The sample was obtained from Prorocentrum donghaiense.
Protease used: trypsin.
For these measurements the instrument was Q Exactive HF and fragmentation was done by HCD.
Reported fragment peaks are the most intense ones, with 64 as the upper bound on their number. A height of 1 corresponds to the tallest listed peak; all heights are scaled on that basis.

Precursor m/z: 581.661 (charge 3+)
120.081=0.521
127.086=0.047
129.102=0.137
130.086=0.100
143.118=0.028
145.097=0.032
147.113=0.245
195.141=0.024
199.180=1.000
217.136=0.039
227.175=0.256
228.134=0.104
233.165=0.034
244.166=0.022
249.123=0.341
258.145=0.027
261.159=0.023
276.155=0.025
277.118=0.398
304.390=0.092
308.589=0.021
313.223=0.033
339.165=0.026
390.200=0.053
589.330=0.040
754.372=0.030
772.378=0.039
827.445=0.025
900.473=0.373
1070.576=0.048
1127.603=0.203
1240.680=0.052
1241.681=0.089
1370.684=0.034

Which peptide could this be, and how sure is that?
LIFELGGLPERELEK
P(correct): 99%
Also possible: none in contention

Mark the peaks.
147.11,y1
276.16,y2
900.47,y7
1070.58,y9
1127.60,y10
1240.68,y11
227.18,b2
129.10,y1-H2O
130.09,y1-NH3
258.15,y2-H2O
199.18,a2
228.13,int LGG
233.17,int IF-CO
249.12,int FE-CO
261.16,int IF
277.12,int FE
390.20,int IFE
754.37,int PERELE
120.08,imm F

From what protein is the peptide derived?
Tr-type G domain-containing protein (PCOR1329_LOCUS42664, A0ABN9TWG1, Prorocentrum cordatum), residues 514 to 528; number of other genes with the same peptide: 10.